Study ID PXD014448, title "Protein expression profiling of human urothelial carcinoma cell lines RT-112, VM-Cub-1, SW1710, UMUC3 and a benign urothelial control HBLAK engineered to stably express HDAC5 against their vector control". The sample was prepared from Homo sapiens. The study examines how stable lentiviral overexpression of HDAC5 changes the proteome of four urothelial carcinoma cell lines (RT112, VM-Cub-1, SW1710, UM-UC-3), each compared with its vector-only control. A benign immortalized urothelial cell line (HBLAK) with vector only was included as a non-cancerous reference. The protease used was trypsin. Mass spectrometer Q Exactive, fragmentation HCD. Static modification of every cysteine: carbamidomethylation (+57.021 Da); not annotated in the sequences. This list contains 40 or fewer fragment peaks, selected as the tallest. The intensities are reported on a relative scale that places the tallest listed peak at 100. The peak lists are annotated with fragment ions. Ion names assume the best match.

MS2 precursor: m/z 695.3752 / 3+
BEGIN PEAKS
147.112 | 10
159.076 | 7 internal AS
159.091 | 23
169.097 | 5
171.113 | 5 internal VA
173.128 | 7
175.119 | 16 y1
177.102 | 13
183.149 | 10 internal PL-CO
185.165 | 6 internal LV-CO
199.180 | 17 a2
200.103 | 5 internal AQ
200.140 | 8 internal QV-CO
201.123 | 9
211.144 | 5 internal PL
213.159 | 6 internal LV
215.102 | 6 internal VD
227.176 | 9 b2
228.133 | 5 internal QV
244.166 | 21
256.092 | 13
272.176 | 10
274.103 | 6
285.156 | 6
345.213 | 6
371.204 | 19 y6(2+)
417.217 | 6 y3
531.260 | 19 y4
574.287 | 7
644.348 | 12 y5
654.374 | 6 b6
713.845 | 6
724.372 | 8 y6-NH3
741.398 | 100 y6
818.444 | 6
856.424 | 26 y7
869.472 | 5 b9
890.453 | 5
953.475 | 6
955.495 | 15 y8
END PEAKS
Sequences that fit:
1) LLEAQVASGFLVDPLNNQR, 99%
Modified residues: none; Calculated monoisotopic mass: 2083.1062 Da; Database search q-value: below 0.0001; Observed mass: 2083.104 Da